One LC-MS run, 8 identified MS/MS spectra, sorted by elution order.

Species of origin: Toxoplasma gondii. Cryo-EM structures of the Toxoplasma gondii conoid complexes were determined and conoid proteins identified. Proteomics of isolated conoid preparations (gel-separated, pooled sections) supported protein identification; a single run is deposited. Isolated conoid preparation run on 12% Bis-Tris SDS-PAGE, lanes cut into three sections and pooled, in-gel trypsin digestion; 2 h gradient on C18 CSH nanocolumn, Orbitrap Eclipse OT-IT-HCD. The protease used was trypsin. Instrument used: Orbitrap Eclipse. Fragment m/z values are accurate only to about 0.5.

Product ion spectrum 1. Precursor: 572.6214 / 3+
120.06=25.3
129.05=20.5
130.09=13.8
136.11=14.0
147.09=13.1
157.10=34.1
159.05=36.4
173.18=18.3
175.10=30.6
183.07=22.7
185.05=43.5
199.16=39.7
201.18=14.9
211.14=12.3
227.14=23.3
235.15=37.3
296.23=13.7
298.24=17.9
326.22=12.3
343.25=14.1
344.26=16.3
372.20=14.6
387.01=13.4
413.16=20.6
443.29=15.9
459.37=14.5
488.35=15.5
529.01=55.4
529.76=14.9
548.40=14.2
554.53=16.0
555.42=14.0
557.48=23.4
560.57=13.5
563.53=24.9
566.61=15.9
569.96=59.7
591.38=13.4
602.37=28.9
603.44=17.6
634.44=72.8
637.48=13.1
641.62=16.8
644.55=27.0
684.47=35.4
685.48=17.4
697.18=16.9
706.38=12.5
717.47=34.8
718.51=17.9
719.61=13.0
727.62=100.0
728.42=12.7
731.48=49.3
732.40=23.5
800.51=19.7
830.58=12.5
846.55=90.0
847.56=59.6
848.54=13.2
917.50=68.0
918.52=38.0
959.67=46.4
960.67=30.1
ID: DFWETRPGATSVPPR
Confidence: 98%
Formula: C77H114N22O23
Monoisotopic mass: 1714.8427 Da
Share of listed intensity explained: 23%
Bonds covered: 4 of 14
Protein's organism: Toxoplasma gondii
What each peak is:
120.06=25.3 "imm F"
129.05=20.5 "unassigned"
130.09=13.8 "unassigned"
136.11=14.0 "unassigned"
147.09=13.1 "unassigned"
157.10=34.1 "y1-H2O"
159.05=36.4 "imm W"
173.18=18.3 "unassigned"
175.10=30.6 "y1"
183.07=22.7 "unassigned"
185.05=43.5 "unassigned"
199.16=39.7 "unassigned"
201.18=14.9 "unassigned"
211.14=12.3 "unassigned"
227.14=23.3 "unassigned"
235.15=37.3 "a2"
296.23=13.7 "unassigned"
298.24=17.9 "unassigned"
326.22=12.3 "unassigned"
343.25=14.1 "unassigned"
344.26=16.3 "unassigned"
372.20=14.6 "unassigned"
387.01=13.4 "unassigned"
413.16=20.6 "unassigned"
443.29=15.9 "unassigned"
459.37=14.5 "unassigned"
488.35=15.5 "unassigned"
529.01=55.4 "unassigned"
529.76=14.9 "unassigned"
548.40=14.2 "unassigned"
554.53=16.0 "unassigned"
555.42=14.0 "unassigned"
557.48=23.4 "unassigned"
560.57=13.5 "unassigned"
563.53=24.9 "unassigned"
566.61=15.9 "unassigned"
569.96=59.7 "y11(2+)"
591.38=13.4 "unassigned"
602.37=28.9 "unassigned"
603.44=17.6 "unassigned"
634.44=72.8 "y12(2+)"
637.48=13.1 "unassigned"
641.62=16.8 "unassigned"
644.55=27.0 "unassigned"
684.47=35.4 "unassigned"
685.48=17.4 "unassigned"
697.18=16.9 "unassigned"
706.38=12.5 "unassigned"
717.47=34.8 "unassigned"
718.51=17.9 "unassigned"
719.61=13.0 "unassigned"
727.62=100.0 "y13(2+)"
728.42=12.7 "unassigned"
731.48=49.3 "unassigned"
732.40=23.5 "unassigned"
800.51=19.7 "unassigned"
830.58=12.5 "unassigned"
846.55=90.0 "unassigned"
847.56=59.6 "unassigned"
848.54=13.2 "unassigned"
917.50=68.0 "unassigned"
918.52=38.0 "unassigned"
959.67=46.4 "unassigned"
960.67=30.1 "unassigned"

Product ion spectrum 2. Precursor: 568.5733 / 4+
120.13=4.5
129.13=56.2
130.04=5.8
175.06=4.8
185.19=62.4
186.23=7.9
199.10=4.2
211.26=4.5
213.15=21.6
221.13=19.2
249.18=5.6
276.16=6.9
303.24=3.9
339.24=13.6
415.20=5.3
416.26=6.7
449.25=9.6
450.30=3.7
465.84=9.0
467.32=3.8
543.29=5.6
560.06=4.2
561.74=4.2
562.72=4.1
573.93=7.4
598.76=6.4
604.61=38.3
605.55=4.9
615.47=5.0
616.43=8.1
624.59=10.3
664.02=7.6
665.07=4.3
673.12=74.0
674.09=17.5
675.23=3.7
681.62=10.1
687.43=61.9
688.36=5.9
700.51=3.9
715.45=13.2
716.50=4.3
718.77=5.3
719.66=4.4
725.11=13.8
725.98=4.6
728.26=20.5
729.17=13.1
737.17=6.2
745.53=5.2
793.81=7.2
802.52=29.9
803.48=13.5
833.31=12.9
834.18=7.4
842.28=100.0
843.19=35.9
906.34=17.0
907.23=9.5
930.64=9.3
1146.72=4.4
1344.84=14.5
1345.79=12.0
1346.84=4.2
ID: VITFKPLQPTSEKGESLIQR
Confidence: 99%
Formula: C102H171N27O31
Monoisotopic mass: 2270.2634 Da
Share of listed intensity explained: 64%
Bonds covered: 16 of 19
Protein's organism: Toxoplasma gondii
What each peak is:
120.13=4.5 "imm F"
129.13=56.2 "unassigned"
130.04=5.8 "unassigned"
175.06=4.8 "y1"
185.19=62.4 "a2"
186.23=7.9 "unassigned"
199.10=4.2 "unassigned"
211.26=4.5 "unassigned"
213.15=21.6 "b2"
221.13=19.2 "unassigned"
249.18=5.6 "unassigned"
276.16=6.9 "unassigned"
303.24=3.9 "y2"
339.24=13.6 "unassigned"
415.20=5.3 "unassigned"
416.26=6.7 "y3"
449.25=9.6 "y12(3+)"
450.30=3.7 "unassigned"
465.84=9.0 "y8(2+)"
467.32=3.8 "unassigned"
543.29=5.6 "unassigned"
560.06=4.2 "unassigned"
561.74=4.2 "unassigned"
562.72=4.1 "unassigned"
573.93=7.4 "y10(2+)"
598.76=6.4 "unassigned"
604.61=38.3 "y16(3+)"
605.55=4.9 "unassigned"
615.47=5.0 "y11-H2O(2+)"
616.43=8.1 "y5"
624.59=10.3 "y11(2+)"
664.02=7.6 "y12-H2O(2+)"
665.07=4.3 "unassigned"
673.12=74.0 "y12(2+)"
674.09=17.5 "unassigned"
675.23=3.7 "unassigned"
681.62=10.1 "unassigned"
687.43=61.9 "y18(3+)"
688.36=5.9 "unassigned"
700.51=3.9 "unassigned"
715.45=13.2 "unassigned"
716.50=4.3 "unassigned"
718.77=5.3 "unassigned"
719.66=4.4 "unassigned"
725.11=13.8 "y19(3+)"
725.98=4.6 "unassigned"
728.26=20.5 "unassigned"
729.17=13.1 "unassigned"
737.17=6.2 "y13(2+)"
745.53=5.2 "y6"
793.81=7.2 "y14(2+)"
802.52=29.9 "y7"
803.48=13.5 "y7 iso1"
833.31=12.9 "y15-H2O(2+) or y15-NH3(2+)"
834.18=7.4 "unassigned"
842.28=100.0 "y15(2+)"
843.19=35.9 "unassigned"
906.34=17.0 "y16(2+)"
907.23=9.5 "unassigned"
930.64=9.3 "y8"
1146.72=4.4 "y10"
1344.84=14.5 "y12"
1345.79=12.0 "y12 iso1"
1346.84=4.2 "unassigned"

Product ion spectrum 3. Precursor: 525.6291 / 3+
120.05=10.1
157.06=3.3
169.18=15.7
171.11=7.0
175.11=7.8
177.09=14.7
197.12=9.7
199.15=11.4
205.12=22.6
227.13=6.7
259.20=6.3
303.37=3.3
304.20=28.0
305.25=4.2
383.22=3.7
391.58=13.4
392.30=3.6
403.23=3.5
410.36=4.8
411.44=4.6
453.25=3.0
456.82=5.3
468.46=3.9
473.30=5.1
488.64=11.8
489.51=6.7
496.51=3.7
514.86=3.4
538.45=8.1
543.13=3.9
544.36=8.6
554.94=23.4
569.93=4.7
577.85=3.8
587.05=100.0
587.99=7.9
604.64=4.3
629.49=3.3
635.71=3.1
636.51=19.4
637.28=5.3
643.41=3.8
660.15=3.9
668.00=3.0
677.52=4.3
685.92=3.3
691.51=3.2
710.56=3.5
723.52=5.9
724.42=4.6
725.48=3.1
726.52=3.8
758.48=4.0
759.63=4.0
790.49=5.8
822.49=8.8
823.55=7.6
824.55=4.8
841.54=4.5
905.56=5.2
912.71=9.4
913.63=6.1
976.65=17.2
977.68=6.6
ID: GFVVPVADM[Oxidation]VAAVKR
Confidence: 99%
Formula: C71H119N19O19S
Monoisotopic mass: 1573.8650 Da
Share of listed intensity explained: 56%
Bonds covered: 13 of 14
Protein's organism: Toxoplasma gondii
What each peak is:
120.05=10.1 "imm F"
157.06=3.3 "unassigned"
169.18=15.7 "unassigned"
171.11=7.0 "unassigned"
175.11=7.8 "y1"
177.09=14.7 "a2"
197.12=9.7 "unassigned"
199.15=11.4 "unassigned"
205.12=22.6 "b2"
227.13=6.7 "unassigned"
259.20=6.3 "unassigned"
303.37=3.3 "y2"
304.20=28.0 "b3"
305.25=4.2 "unassigned"
383.22=3.7 "unassigned"
391.58=13.4 "y11(3+)"
392.30=3.6 "unassigned"
403.23=3.5 "b4"
410.36=4.8 "unassigned"
411.44=4.6 "unassigned"
453.25=3.0 "y8(2+)"
456.82=5.3 "unassigned"
468.46=3.9 "unassigned"
473.30=5.1 "y4"
488.64=11.8 "y9(2+)"
489.51=6.7 "unassigned"
496.51=3.7 "unassigned"
514.86=3.4 "unassigned"
538.45=8.1 "y10(2+)"
543.13=3.9 "unassigned"
544.36=8.6 "y5"
554.94=23.4 "unassigned"
569.93=4.7 "unassigned"
577.85=3.8 "unassigned"
587.05=100.0 "y11(2+)"
587.99=7.9 "unassigned"
604.64=4.3 "unassigned"
629.49=3.3 "unassigned"
635.71=3.1 "unassigned"
636.51=19.4 "y12(2+)"
637.28=5.3 "unassigned"
643.41=3.8 "y6"
660.15=3.9 "unassigned"
668.00=3.0 "unassigned"
677.52=4.3 "unassigned"
685.92=3.3 "y13(2+)"
691.51=3.2 "unassigned"
710.56=3.5 "unassigned"
723.52=5.9 "unassigned"
724.42=4.6 "unassigned"
725.48=3.1 "unassigned"
726.52=3.8 "unassigned"
758.48=4.0 "unassigned"
759.63=4.0 "y14(2+)"
790.49=5.8 "y7"
822.49=8.8 "unassigned"
823.55=7.6 "unassigned"
824.55=4.8 "unassigned"
841.54=4.5 "unassigned"
905.56=5.2 "y8"
912.71=9.4 "unassigned"
913.63=6.1 "unassigned"
976.65=17.2 "y9"
977.68=6.6 "y9 iso1"

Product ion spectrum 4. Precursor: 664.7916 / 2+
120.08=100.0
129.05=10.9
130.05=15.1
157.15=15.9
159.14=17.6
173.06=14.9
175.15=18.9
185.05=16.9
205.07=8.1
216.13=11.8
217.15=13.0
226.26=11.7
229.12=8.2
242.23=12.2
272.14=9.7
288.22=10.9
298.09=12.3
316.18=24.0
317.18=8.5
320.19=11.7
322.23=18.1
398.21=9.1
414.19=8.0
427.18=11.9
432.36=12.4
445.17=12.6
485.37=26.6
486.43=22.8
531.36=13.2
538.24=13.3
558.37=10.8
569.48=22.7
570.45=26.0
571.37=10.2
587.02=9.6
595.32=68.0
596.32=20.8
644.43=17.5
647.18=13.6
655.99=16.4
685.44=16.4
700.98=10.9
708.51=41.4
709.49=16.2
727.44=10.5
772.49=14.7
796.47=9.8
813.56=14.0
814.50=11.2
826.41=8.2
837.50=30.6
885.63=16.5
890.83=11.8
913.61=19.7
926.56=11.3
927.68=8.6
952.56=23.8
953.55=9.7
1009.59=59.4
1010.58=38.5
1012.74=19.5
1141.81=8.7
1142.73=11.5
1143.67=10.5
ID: DGFGDELGSEFR
Confidence: 99%
Formula: C57H81N15O22
Monoisotopic mass: 1327.5681 Da
Share of listed intensity explained: 45%
Bonds covered: 9 of 11
Protein's organism: Toxoplasma gondii
What each peak is:
120.08=100.0 "imm F"
129.05=10.9 "unassigned"
130.05=15.1 "unassigned"
157.15=15.9 "y1-H2O"
159.14=17.6 "unassigned"
173.06=14.9 "b2"
175.15=18.9 "y1"
185.05=16.9 "unassigned"
205.07=8.1 "unassigned"
216.13=11.8 "unassigned"
217.15=13.0 "unassigned"
226.26=11.7 "unassigned"
229.12=8.2 "unassigned"
242.23=12.2 "unassigned"
272.14=9.7 "unassigned"
288.22=10.9 "unassigned"
298.09=12.3 "unassigned"
316.18=24.0 "unassigned"
317.18=8.5 "unassigned"
320.19=11.7 "b3"
322.23=18.1 "y2"
398.21=9.1 "unassigned"
414.19=8.0 "unassigned"
427.18=11.9 "unassigned"
432.36=12.4 "unassigned"
445.17=12.6 "unassigned"
485.37=26.6 "unassigned"
486.43=22.8 "unassigned"
531.36=13.2 "unassigned"
538.24=13.3 "y4"
558.37=10.8 "unassigned"
569.48=22.7 "unassigned"
570.45=26.0 "unassigned"
571.37=10.2 "unassigned"
587.02=9.6 "unassigned"
595.32=68.0 "y5"
596.32=20.8 "y5 iso1"
644.43=17.5 "unassigned"
647.18=13.6 "unassigned"
655.99=16.4 "precursor-H2O(2+)"
685.44=16.4 "unassigned"
700.98=10.9 "unassigned"
708.51=41.4 "y6"
709.49=16.2 "y6 iso1"
727.44=10.5 "unassigned"
772.49=14.7 "unassigned"
796.47=9.8 "unassigned"
813.56=14.0 "unassigned"
814.50=11.2 "unassigned"
826.41=8.2 "unassigned"
837.50=30.6 "y7"
885.63=16.5 "unassigned"
890.83=11.8 "unassigned"
913.61=19.7 "unassigned"
926.56=11.3 "unassigned"
927.68=8.6 "unassigned"
952.56=23.8 "y8"
953.55=9.7 "y8 iso1"
1009.59=59.4 "y9"
1010.58=38.5 "y9 iso1"
1012.74=19.5 "unassigned"
1141.81=8.7 "unassigned"
1142.73=11.5 "unassigned"
1143.67=10.5 "unassigned"

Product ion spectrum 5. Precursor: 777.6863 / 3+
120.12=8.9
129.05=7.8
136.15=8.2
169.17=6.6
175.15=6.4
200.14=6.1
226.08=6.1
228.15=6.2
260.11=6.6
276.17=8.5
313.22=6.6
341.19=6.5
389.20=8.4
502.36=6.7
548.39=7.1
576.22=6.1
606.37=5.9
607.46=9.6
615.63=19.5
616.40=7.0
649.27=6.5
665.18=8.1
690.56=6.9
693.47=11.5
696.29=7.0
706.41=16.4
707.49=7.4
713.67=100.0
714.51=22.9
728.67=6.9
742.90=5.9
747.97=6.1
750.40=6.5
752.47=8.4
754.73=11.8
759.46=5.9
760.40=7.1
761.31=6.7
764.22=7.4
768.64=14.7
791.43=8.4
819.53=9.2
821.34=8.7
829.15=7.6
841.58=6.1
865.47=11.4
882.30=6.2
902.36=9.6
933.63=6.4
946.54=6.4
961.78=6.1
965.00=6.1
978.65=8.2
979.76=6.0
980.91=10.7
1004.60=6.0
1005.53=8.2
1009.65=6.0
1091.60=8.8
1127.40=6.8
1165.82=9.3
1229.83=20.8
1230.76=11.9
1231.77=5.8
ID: DGSVC[Carbamidomethyl]SDGSVYLSANLVESESR
Confidence: 99%
Formula: C94H151N27O40S
Monoisotopic mass: 2330.0332 Da
Share of listed intensity explained: 25%
Bonds covered: 11 of 21
Protein's organism: Toxoplasma gondii
What each peak is:
120.12=8.9 "unassigned"
129.05=7.8 "unassigned"
136.15=8.2 "imm Y"
169.17=6.6 "unassigned"
175.15=6.4 "y1"
200.14=6.1 "unassigned"
226.08=6.1 "unassigned"
228.15=6.2 "unassigned"
260.11=6.6 "b3"
276.17=8.5 "unassigned"
313.22=6.6 "unassigned"
341.19=6.5 "b4-H2O"
389.20=8.4 "unassigned"
502.36=6.7 "unassigned"
548.39=7.1 "unassigned"
576.22=6.1 "unassigned"
606.37=5.9 "b6"
607.46=9.6 "y5"
615.63=19.5 "unassigned"
616.40=7.0 "unassigned"
649.27=6.5 "unassigned"
665.18=8.1 "unassigned"
690.56=6.9 "unassigned"
693.47=11.5 "unassigned"
696.29=7.0 "unassigned"
706.41=16.4 "y6"
707.49=7.4 "y6 iso1"
713.67=100.0 "unassigned"
714.51=22.9 "unassigned"
728.67=6.9 "unassigned"
742.90=5.9 "unassigned"
747.97=6.1 "b15-H2O(2+)"
750.40=6.5 "a8"
752.47=8.4 "unassigned"
754.73=11.8 "unassigned"
759.46=5.9 "unassigned"
760.40=7.1 "b8-H2O"
761.31=6.7 "unassigned"
764.22=7.4 "unassigned"
768.64=14.7 "y14-H2O(2+)"
791.43=8.4 "unassigned"
819.53=9.2 "y7"
821.34=8.7 "unassigned"
829.15=7.6 "unassigned"
841.58=6.1 "unassigned"
865.47=11.4 "b9"
882.30=6.2 "unassigned"
902.36=9.6 "unassigned"
933.63=6.4 "y8"
946.54=6.4 "b10-H2O"
961.78=6.1 "unassigned"
965.00=6.1 "unassigned"
978.65=8.2 "unassigned"
979.76=6.0 "unassigned"
980.91=10.7 "unassigned"
1004.60=6.0 "y9"
1005.53=8.2 "unassigned"
1009.65=6.0 "unassigned"
1091.60=8.8 "y10"
1127.40=6.8 "b11"
1165.82=9.3 "unassigned"
1229.83=20.8 "unassigned"
1230.76=11.9 "unassigned"
1231.77=5.8 "unassigned"

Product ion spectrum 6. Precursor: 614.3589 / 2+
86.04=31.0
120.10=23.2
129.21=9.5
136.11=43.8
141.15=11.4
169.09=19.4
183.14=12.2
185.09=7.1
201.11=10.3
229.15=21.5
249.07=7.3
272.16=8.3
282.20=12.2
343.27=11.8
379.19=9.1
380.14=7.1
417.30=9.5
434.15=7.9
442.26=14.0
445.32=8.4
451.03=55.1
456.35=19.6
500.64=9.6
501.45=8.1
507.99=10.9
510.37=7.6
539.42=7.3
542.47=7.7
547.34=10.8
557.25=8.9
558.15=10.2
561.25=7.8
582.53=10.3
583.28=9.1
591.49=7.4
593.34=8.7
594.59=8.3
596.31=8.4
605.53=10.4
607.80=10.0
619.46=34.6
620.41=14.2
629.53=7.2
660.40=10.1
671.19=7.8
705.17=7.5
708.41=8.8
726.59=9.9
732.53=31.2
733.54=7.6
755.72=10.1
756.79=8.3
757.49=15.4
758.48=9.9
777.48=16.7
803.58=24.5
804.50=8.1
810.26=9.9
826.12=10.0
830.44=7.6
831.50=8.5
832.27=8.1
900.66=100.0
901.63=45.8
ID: LDVPALYIAPR
Confidence: 99%
Formula: C58H94N14O15
Monoisotopic mass: 1226.7023 Da
Share of listed intensity explained: 50%
Bonds covered: 9 of 10
Protein's organism: Toxoplasma gondii
What each peak is:
86.04=31.0 "unassigned"
120.10=23.2 "unassigned"
129.21=9.5 "unassigned"
136.11=43.8 "imm Y"
141.15=11.4 "unassigned"
169.09=19.4 "unassigned"
183.14=12.2 "unassigned"
185.09=7.1 "unassigned"
201.11=10.3 "a2"
229.15=21.5 "b2"
249.07=7.3 "unassigned"
272.16=8.3 "y2"
282.20=12.2 "unassigned"
343.27=11.8 "y3"
379.19=9.1 "unassigned"
380.14=7.1 "unassigned"
417.30=9.5 "unassigned"
434.15=7.9 "unassigned"
442.26=14.0 "unassigned"
445.32=8.4 "unassigned"
451.03=55.1 "y8(2+)"
456.35=19.6 "y4"
500.64=9.6 "y9(2+)"
501.45=8.1 "unassigned"
507.99=10.9 "unassigned"
510.37=7.6 "unassigned"
539.42=7.3 "unassigned"
542.47=7.7 "unassigned"
547.34=10.8 "unassigned"
557.25=8.9 "unassigned"
558.15=10.2 "y10(2+)"
561.25=7.8 "unassigned"
582.53=10.3 "unassigned"
583.28=9.1 "unassigned"
591.49=7.4 "b6-H2O"
593.34=8.7 "unassigned"
594.59=8.3 "unassigned"
596.31=8.4 "unassigned"
605.53=10.4 "precursor-H2O(2+)"
607.80=10.0 "unassigned"
619.46=34.6 "y5"
620.41=14.2 "y5 iso1"
629.53=7.2 "unassigned"
660.40=10.1 "unassigned"
671.19=7.8 "unassigned"
705.17=7.5 "unassigned"
708.41=8.8 "unassigned"
726.59=9.9 "unassigned"
732.53=31.2 "y6"
733.54=7.6 "y6 iso1"
755.72=10.1 "unassigned"
756.79=8.3 "unassigned"
757.49=15.4 "unassigned"
758.48=9.9 "unassigned"
777.48=16.7 "unassigned"
803.58=24.5 "y7"
804.50=8.1 "y7 iso1"
810.26=9.9 "unassigned"
826.12=10.0 "unassigned"
830.44=7.6 "unassigned"
831.50=8.5 "unassigned"
832.27=8.1 "unassigned"
900.66=100.0 "y8"
901.63=45.8 "y8 iso1"

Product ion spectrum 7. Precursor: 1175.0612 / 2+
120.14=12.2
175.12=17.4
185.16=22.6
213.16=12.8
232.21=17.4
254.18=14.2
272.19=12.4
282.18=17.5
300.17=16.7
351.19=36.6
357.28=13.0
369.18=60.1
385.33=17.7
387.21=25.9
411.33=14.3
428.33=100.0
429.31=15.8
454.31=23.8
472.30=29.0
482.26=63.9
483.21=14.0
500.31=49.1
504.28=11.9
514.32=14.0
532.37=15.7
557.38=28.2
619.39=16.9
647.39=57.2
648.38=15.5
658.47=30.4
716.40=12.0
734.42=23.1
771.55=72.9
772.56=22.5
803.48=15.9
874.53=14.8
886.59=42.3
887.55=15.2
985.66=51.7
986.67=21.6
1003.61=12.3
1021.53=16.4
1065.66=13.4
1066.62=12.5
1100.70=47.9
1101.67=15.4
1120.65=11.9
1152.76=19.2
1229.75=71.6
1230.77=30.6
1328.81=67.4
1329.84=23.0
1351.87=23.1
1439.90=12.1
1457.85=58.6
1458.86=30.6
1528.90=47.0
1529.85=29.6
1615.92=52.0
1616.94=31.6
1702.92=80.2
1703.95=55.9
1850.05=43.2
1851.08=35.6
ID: DPSSLFSSAEVEDVDLTEPVGR
Confidence: 99%
Formula: C100H157N25O40
Monoisotopic mass: 2348.1020 Da
Share of listed intensity explained: 89%
Bonds covered: 19 of 21
Protein's organism: Toxoplasma gondii
What each peak is:
120.14=12.2 "imm F"
175.12=17.4 "y1"
185.16=22.6 "a2"
213.16=12.8 "b2"
232.21=17.4 "y2"
254.18=14.2 "unassigned"
272.19=12.4 "a3"
282.18=17.5 "b3-H2O"
300.17=16.7 "b3"
351.19=36.6 "unassigned"
357.28=13.0 "unassigned"
369.18=60.1 "b4-H2O"
385.33=17.7 "unassigned"
387.21=25.9 "b4"
411.33=14.3 "y4-NH3"
428.33=100.0 "y4"
429.31=15.8 "y4 iso1"
454.31=23.8 "unassigned"
472.30=29.0 "a5"
482.26=63.9 "b5-H2O"
483.21=14.0 "b5-H2O iso1"
500.31=49.1 "b5"
504.28=11.9 "unassigned"
514.32=14.0 "unassigned"
532.37=15.7 "unassigned"
557.38=28.2 "y5"
619.39=16.9 "a6"
647.39=57.2 "b6"
648.38=15.5 "b6 iso1"
658.47=30.4 "y6"
716.40=12.0 "b7-H2O"
734.42=23.1 "b7"
771.55=72.9 "y7"
772.56=22.5 "y7 iso1"
803.48=15.9 "b8-H2O"
874.53=14.8 "b9-H2O"
886.59=42.3 "y8"
887.55=15.2 "y8 iso1"
985.66=51.7 "y9"
986.67=21.6 "y9 iso1"
1003.61=12.3 "b10-H2O"
1021.53=16.4 "b10"
1065.66=13.4 "unassigned"
1066.62=12.5 "unassigned"
1100.70=47.9 "y10"
1101.67=15.4 "y10 iso1"
1120.65=11.9 "b11"
1152.76=19.2 "unassigned"
1229.75=71.6 "y11"
1230.77=30.6 "y11 iso1"
1328.81=67.4 "y12"
1329.84=23.0 "y12 iso1"
1351.87=23.1 "unassigned"
1439.90=12.1 "y13-H2O"
1457.85=58.6 "y13"
1458.86=30.6 "y13 iso1"
1528.90=47.0 "y14"
1529.85=29.6 "y14 iso1"
1615.92=52.0 "y15"
1616.94=31.6 "y15 iso1"
1702.92=80.2 "y16"
1703.95=55.9 "y16 iso1"
1850.05=43.2 "y17"
1851.08=35.6 "y17 iso1"

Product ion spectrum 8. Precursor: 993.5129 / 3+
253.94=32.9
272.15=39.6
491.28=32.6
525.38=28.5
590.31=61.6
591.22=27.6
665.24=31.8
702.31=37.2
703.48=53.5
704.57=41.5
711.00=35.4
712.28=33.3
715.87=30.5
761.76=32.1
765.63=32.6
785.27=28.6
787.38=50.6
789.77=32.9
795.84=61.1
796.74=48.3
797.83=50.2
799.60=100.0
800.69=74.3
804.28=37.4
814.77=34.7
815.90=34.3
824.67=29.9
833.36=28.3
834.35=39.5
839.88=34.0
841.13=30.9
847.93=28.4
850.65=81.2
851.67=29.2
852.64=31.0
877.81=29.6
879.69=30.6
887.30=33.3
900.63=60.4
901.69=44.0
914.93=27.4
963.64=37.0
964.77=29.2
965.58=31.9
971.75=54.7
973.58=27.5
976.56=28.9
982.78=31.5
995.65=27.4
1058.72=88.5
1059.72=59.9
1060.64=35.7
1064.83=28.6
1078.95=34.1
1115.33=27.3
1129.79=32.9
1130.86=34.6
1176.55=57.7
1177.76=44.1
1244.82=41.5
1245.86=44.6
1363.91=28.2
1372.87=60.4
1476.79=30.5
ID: QHNQVIM[Oxidation]LNVDANLGADASATPALFVPR
Confidence: 90%
Formula: C129H208N38O41S
Monoisotopic mass: 2977.5080 Da
Share of listed intensity explained: 25%
Bonds covered: 8 of 27
Protein's organism: Toxoplasma gondii
What each peak is:
253.94=32.9 "unassigned"
272.15=39.6 "y2"
491.28=32.6 "unassigned"
525.38=28.5 "unassigned"
590.31=61.6 "unassigned"
591.22=27.6 "unassigned"
665.24=31.8 "unassigned"
702.31=37.2 "unassigned"
703.48=53.5 "unassigned"
704.57=41.5 "unassigned"
711.00=35.4 "unassigned"
712.28=33.3 "unassigned"
715.87=30.5 "unassigned"
761.76=32.1 "unassigned"
765.63=32.6 "unassigned"
785.27=28.6 "unassigned"
787.38=50.6 "unassigned"
789.77=32.9 "unassigned"
795.84=61.1 "unassigned"
796.74=48.3 "unassigned"
797.83=50.2 "unassigned"
799.60=100.0 "y7"
800.69=74.3 "unassigned"
804.28=37.4 "b14(2+)"
814.77=34.7 "unassigned"
815.90=34.3 "unassigned"
824.67=29.9 "unassigned"
833.36=28.3 "unassigned"
834.35=39.5 "unassigned"
839.88=34.0 "unassigned"
841.13=30.9 "unassigned"
847.93=28.4 "unassigned"
850.65=81.2 "unassigned"
851.67=29.2 "unassigned"
852.64=31.0 "unassigned"
877.81=29.6 "unassigned"
879.69=30.6 "unassigned"
887.30=33.3 "unassigned"
900.63=60.4 "y8"
901.69=44.0 "y8 iso1"
914.93=27.4 "unassigned"
963.64=37.0 "unassigned"
964.77=29.2 "unassigned"
965.58=31.9 "unassigned"
971.75=54.7 "y9"
973.58=27.5 "unassigned"
976.56=28.9 "unassigned"
982.78=31.5 "unassigned"
995.65=27.4 "b19-H2O(2+)"
1058.72=88.5 "y10"
1059.72=59.9 "y10 iso1"
1060.64=35.7 "unassigned"
1064.83=28.6 "unassigned"
1078.95=34.1 "unassigned"
1115.33=27.3 "unassigned"
1129.79=32.9 "y11"
1130.86=34.6 "unassigned"
1176.55=57.7 "unassigned"
1177.76=44.1 "unassigned"
1244.82=41.5 "y12"
1245.86=44.6 "unassigned"
1363.91=28.2 "unassigned"
1372.87=60.4 "y14"
1476.79=30.5 "unassigned"